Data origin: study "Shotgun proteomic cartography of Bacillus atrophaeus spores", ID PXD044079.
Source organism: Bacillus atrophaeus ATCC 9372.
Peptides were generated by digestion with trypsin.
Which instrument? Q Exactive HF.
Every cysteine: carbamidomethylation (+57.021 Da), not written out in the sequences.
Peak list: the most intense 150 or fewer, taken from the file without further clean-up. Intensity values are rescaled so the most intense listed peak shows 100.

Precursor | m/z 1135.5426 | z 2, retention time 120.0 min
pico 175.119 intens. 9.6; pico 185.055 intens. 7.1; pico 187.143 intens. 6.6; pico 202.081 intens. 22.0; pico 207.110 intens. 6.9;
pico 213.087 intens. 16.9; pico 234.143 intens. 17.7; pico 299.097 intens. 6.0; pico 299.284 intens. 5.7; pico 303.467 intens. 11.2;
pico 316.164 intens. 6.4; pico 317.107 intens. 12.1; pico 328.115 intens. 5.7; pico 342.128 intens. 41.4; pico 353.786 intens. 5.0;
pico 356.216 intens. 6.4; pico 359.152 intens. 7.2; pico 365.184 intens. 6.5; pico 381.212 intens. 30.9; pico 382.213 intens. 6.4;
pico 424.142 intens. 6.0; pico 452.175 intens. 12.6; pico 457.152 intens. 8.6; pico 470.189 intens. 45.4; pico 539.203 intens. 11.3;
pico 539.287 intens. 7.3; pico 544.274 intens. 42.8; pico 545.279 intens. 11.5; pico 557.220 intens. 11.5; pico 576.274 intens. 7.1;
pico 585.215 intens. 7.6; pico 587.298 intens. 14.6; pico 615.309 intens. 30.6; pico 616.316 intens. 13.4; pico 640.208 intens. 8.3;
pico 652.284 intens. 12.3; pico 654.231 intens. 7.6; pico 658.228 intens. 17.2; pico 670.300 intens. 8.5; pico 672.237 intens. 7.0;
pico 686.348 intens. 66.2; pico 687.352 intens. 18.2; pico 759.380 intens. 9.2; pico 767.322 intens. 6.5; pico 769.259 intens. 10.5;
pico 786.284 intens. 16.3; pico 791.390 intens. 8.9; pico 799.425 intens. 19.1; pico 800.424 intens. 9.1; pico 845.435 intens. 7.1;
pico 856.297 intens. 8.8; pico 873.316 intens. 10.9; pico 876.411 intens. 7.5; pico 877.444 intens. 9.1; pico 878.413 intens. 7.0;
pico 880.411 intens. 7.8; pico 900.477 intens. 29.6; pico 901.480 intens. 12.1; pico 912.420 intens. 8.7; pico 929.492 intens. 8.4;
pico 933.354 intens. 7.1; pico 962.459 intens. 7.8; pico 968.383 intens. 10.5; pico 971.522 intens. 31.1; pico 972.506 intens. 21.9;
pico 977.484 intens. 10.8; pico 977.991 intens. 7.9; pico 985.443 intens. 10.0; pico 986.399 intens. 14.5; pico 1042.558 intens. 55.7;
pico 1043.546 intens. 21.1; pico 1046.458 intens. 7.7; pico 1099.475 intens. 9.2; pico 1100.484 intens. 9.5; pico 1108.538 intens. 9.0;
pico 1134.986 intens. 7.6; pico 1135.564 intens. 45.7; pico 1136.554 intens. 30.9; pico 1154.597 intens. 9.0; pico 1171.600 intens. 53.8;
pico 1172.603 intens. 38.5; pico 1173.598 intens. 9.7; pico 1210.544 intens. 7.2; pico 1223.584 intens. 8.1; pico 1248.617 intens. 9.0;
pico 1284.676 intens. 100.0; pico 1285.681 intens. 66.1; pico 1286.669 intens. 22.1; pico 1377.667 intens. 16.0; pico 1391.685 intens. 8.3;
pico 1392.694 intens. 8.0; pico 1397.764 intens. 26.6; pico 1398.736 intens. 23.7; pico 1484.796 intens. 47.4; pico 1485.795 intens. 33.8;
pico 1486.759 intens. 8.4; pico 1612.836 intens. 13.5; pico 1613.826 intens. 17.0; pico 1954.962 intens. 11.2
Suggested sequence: NSDPDEQSILEAATIAAYFSK
ID confidence: 99%
PTMs: none
Calculated monoisotopic mass: 2269.0750 Da
Share of listed intensity explained: 67%
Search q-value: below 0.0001
From protein: Rqc2 homolog RqcH (rqcH, A0ABN3Z9R2)
Species: Bacillus atrophaeus
Measured neutral mass: 2269.071 Da
Fragment annotation: 185.055 is b2-NH3, 202.081 is b2, 213.087 is internal DP, 234.143 is y2, 299.097 is b3-H2O, 317.107 is b3, 342.128 is internal PDE, 356.216 is internal ILE, 381.212 is y3, 382.213 is y3 iso1, 457.152 is internal DPDE, 470.189 is internal PDEQ, 544.274 is y4, 545.279 is y4 iso1, 557.220 is internal PDEQS, 615.309 is y5, 616.316 is y5 iso1, 658.228 is b6, 670.300 is internal PDEQSI, 686.348 is y6, 687.352 is y6 iso1, 769.259 is b7-NH3, 786.284 is b7, 799.425 is y7, 800.424 is y7 iso1, 856.297 is b8-NH3, 873.316 is b8, 900.477 is y8, 901.480 is y8 iso1, 968.383 is b9-H2O, 971.522 is y9, 977.484 is y18++, 977.991 is y18++ iso1, 986.399 is b9, 1042.558 is y10, 1099.475 is b10, 1100.484 is b10 iso1, 1171.600 is y11, 1172.603 is y11 iso1, 1173.598 is y11 iso2, 1284.676 is y12, 1285.681 is y12 iso1, 1397.764 is y13, 1484.796 is y14, 1485.795 is y14 iso1, 1612.836 is y15, 1613.826 is y15 iso1